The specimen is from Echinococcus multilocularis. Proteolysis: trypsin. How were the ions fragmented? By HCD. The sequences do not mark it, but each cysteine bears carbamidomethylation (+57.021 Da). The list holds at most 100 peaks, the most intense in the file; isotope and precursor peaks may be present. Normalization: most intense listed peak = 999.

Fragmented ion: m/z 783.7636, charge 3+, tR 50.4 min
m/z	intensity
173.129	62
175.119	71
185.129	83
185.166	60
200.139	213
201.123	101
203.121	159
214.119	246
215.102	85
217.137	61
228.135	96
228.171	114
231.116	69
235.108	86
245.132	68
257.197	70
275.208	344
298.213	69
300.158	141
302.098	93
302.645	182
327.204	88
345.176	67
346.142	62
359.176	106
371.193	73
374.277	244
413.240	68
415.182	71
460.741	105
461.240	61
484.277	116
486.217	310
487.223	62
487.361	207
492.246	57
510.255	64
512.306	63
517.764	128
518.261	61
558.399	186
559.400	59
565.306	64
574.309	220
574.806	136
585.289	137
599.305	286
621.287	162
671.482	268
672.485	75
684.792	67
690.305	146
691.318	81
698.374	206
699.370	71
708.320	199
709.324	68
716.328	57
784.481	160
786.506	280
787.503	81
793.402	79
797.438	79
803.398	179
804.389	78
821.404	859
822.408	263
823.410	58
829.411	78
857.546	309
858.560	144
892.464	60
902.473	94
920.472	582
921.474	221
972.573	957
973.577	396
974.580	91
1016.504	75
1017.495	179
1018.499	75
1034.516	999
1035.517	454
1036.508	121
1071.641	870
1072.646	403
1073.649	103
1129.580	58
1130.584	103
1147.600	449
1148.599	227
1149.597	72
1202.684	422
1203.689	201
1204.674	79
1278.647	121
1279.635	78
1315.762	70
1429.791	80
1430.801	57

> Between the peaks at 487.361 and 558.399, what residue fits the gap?
Gap: 71.038 | Match: alanine (A) | Residue mass: 71.037

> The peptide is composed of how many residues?
21 residues in total.

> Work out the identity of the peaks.
173.13 internal-SL-CO
185.13 internal-LA
200.14 internal-NL-CO
201.12 internal-SL
203.12 internal-MV-CO
214.12 internal-VN
215.10 internal-VD
217.14 internal-LM-CO
228.14 internal-NL
228.17 internal-VK
231.12 internal-MV
245.13 internal-LM
257.20 y2-H2O
275.21 y2
298.21 internal-LAL
300.16 internal-ADL
302.10 internal-DAD
327.20 internal-LVN
345.18 b3
346.14 internal-MVD
359.18 internal-NLM
371.19 internal-ADLA
374.28 y3
413.24 internal-DLAL
415.18 internal-DADL
460.74 b8^2
461.24 b8^2+i
487.36 y4
492.25 b4
517.76 b9^2
518.26 b9^2+i
558.40 y5
559.40 y5+i
574.31 b10^2
574.81 b10^2+i
621.29 b5
671.48 y6
672.49 y6+i
690.31 b6-H2O
708.32 b6
709.32 b6+i
786.51 y7
787.50 y7+i
803.40 b7-H2O
821.40 b7
822.41 b7+i
823.41 b7+2i
857.55 y8
920.47 b8
921.47 b8+i
972.57 y9
973.58 y9+i
974.58 y9+2i
1016.50 b9-H2O
1017.50 b9-NH3
1018.50 b9-NH3+i
1034.52 b9
1035.52 b9+i
1071.64 y10
1072.65 y10+i
1073.65 y10+2i
1129.58 b10-H2O
1130.58 b10-NH3
1147.60 b10
1148.60 b10+i
1149.60 b10+2i
1202.68 y11
1203.69 y11+i
1278.65 b11
1315.76 y12

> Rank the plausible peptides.
#1 KTDFESLVNLMVDADLALVKK (firm, 99%)

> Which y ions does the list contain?
y2, y3, y4, y5, y6, y7, y8, y9, y10, y11 and y12.